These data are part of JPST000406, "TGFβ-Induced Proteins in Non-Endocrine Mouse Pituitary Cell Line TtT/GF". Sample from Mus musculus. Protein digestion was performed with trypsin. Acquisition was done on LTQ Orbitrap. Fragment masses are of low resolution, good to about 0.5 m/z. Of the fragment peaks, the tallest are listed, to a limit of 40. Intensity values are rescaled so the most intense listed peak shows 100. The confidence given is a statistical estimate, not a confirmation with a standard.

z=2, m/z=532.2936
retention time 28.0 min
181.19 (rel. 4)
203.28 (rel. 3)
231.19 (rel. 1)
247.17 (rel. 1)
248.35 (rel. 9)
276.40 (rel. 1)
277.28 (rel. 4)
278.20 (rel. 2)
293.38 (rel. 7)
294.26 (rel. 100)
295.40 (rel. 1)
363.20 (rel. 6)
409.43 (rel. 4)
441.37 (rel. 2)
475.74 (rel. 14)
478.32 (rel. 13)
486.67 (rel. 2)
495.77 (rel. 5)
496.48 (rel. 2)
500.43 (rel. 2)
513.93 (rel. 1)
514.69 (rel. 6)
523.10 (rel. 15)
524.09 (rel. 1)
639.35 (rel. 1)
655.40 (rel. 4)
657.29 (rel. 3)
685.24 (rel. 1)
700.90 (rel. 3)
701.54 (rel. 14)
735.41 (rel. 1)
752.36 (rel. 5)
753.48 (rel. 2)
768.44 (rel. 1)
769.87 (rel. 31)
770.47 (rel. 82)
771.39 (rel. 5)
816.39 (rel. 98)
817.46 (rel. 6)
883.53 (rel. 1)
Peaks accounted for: 181.19 = y1+ | 294.26 = y2+ | 409.43 = y3+ | 701.54 = y5+ | 816.39 = y6+ | 475.74 = y7++ | 248.35 = b2+ | 363.20 = b3+ | 655.40 = b5+ | 770.47 = b6+ | 277.28 = y2-NH3+ | 752.36 = b6-H2O+ | 523.10 = parent-H2O++ | 771.39 = b6+ 13C | 817.46 = y6+ 13C
Peptide matches:
* LK[Label:13C(6)]DYEDLR[Label:13C(6)] - confident
Formula: C34[13C]12H74N12O16
Share of listed intensity explained: 80%
Backbone bonds with an ion: 6 of 7
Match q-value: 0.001
From protein: Laminin subunit gamma-1 (Lamc1, P02468)
Protein's organism: Mus musculus
Observed mass: 1062.573 Da
Order taken from the database: Y4-E5